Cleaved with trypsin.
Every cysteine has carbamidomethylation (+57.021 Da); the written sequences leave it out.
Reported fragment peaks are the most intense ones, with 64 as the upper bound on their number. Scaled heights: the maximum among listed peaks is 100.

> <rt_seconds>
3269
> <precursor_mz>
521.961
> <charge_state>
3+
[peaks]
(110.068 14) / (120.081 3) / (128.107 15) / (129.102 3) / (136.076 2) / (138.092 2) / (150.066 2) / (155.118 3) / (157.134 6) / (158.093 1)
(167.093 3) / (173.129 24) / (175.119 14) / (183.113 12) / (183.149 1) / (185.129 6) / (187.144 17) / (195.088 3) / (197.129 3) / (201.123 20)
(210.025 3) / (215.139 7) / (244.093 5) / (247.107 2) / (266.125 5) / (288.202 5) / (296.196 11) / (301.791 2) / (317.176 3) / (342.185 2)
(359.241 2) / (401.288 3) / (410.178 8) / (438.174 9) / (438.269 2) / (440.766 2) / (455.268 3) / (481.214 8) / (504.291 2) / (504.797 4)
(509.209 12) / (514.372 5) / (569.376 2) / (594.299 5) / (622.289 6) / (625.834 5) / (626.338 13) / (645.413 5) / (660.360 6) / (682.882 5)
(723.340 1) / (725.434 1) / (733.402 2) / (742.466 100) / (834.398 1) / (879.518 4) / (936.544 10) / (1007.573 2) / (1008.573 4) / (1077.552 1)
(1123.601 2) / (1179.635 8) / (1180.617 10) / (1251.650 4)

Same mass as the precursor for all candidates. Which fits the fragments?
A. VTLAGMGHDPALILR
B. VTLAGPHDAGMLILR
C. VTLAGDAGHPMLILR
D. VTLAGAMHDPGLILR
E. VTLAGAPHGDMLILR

Answer: C
The b and y ions that match come to 7 for A, 8 for B, 13 for C, 7 for D and 8 for E.

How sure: 99%
Ions assigned: 110.068 = imm(H), 157.134 = LA-CO internal, 158.093 = y1-NH3, 167.093 = GH-CO internal, 173.129 = a2, 175.119 = y1, 183.113 = b2-H2O, 185.129 = LA internal, 187.144 = TL-CO internal, 195.088 = GH internal, 197.129 = TL-H2O internal, 201.123 = b2, 215.139 = TL internal, 244.093 = AGD internal, 266.125 = AGH internal, 288.202 = y2, 296.196 = b3-H2O, 342.185 = PML internal, 401.288 = y3, 455.268 = PMLI internal, 504.291 = y9++, 514.372 = y4, 625.834 = y12++, 645.413 = y5, 725.434 = y6-NH3, 742.466 = y6, 879.518 = y7, 936.544 = y8, 1007.573 = y9, 1179.635 = y11